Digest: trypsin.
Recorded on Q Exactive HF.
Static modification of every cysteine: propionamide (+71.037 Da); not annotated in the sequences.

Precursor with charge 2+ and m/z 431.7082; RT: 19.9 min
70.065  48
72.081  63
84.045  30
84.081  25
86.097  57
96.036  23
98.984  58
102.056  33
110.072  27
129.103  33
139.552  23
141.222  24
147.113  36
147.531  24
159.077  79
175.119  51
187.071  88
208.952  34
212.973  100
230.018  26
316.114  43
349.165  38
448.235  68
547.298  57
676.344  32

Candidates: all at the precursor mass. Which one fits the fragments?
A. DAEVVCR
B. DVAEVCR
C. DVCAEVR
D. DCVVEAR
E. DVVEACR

DAEVVCR, listed as A.

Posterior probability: 0.99
Peaks accounted for: 175.119 [y1], 349.165 [y2], 448.235 [y3], 547.298 [y4], 676.344 [y5], 187.071 [b2], 316.114 [b3], 159.077 [a2], 72.081 [Imm-V], 84.045 [Imm-E-18], 102.056 [Imm-E]